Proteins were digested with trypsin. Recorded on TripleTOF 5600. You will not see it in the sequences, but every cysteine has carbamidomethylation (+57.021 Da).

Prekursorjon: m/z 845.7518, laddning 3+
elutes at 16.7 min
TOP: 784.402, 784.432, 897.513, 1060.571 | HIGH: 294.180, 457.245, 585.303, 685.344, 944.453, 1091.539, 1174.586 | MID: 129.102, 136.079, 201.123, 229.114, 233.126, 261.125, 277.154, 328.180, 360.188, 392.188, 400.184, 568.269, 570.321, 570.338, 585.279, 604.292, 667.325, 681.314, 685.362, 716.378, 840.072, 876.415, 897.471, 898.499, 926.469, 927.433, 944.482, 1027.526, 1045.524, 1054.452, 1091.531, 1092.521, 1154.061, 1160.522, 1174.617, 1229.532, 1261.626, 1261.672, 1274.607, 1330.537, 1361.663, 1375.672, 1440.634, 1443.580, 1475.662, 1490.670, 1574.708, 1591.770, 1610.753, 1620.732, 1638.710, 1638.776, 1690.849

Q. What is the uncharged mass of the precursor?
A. Result 2534.234 Da; calc: (m/z − 1.00728) × 3.

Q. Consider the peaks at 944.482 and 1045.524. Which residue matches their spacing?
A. The gap equals 101.042 and corresponds to threonine (T), which has a residue mass of 101.048.

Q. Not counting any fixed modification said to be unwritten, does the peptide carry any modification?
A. None to report.

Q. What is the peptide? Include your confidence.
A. LDGNGKPYVTDNSNYIVDLYFK
Confidence: firm, 99%

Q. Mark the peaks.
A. y1-H2O (129.102); a2 (201.123); b2 (229.114); int. PY-CO (233.126); int. PY (261.125); y2-NH3 (277.154); y2 (294.180); b4 (400.184); y3 (457.245); b6-NH3 (568.269); y4 (570.321); b6 (585.303); b13++ (681.314); y5 (685.362); y6 (784.432); parent-NH3+++ (840.072); b16++ (876.415); y7 (897.513); b9-H2O (926.469); y15++ (927.433); b9 (944.482); b10-H2O (1027.526); b10 (1045.524); y8 (1060.571); y20++ (1154.061); y9 (1174.617); y10 (1261.626); b12 (1274.607); y11 (1375.672); b14 (1475.662); y13-NH3 (1574.708); y13 (1591.770); a15 (1610.753); b15-H2O (1620.732); b15 (1638.710); y14 (1690.849)

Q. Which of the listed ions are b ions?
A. b2, b4, b6, b9, b10, b12, b13, b14, b15 and b16.

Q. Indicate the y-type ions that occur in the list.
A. y2, y3, y4, y5, y6, y7, y8, y9, y10, y11, y13, y14, y15 and y20.